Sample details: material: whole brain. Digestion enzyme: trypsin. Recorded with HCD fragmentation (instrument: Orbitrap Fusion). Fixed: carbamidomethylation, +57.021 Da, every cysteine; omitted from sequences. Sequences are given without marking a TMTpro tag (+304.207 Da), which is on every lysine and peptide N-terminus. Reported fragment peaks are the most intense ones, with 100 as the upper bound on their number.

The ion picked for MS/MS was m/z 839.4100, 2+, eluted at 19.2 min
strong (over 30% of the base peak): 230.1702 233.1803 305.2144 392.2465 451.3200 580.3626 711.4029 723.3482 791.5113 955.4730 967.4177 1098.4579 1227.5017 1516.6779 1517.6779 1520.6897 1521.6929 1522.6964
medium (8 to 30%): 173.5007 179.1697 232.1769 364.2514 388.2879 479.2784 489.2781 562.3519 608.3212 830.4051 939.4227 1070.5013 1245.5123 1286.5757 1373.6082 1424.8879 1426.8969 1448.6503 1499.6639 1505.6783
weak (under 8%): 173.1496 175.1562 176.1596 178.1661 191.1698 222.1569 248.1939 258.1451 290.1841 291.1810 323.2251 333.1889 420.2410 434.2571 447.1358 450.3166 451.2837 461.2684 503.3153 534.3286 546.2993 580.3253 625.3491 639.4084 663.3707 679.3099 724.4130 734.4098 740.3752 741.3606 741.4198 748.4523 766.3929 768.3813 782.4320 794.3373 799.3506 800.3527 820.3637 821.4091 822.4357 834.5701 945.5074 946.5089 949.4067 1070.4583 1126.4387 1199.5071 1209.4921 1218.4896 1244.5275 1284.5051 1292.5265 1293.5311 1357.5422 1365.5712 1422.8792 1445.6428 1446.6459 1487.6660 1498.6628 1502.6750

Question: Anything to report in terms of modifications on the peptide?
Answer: The answer is no.

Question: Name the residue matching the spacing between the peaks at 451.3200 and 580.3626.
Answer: The residue mass of glutamate (E) is 129.0426, which matches the gap of 129.0426.

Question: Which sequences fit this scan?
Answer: SSEDDEMEK
Probability: 0.99

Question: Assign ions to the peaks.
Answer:
tag ion: 305.2144
a1: 364.2514
b1: 392.2465
internal SEDD: 447.1358
a2: 451.2837
y1: 451.3200
b2-H2O: 461.2684
b2: 479.2784
y2-H2O: 562.3519
a3: 580.3253
y2: 580.3626
b3: 608.3212
y3: 711.4029
b4: 723.3482
b5-H2O: 820.3637
y4-H2O: 822.4357
precursor-H2O++: 830.4051
a6: 939.4227
b6-H2O: 949.4067
y5: 955.4730
b6: 967.4177
a7: 1070.4583
y6: 1070.5013
b7: 1098.4579
a8: 1199.5071
b8-H2O: 1209.4921
b8: 1227.5017
y8: 1286.5757

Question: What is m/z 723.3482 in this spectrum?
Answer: m/z 723.3482, ion b4, the first 4 residues (SSED), charge 1+.

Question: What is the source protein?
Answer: Interactor protein for cytohesin exchange factors 1 (Ipcef1, Q80VL0), residues 280 to 288.

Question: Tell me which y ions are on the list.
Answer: y1, y2, y3, y5, y6 and y8.

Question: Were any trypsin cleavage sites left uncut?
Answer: Zero missed sites.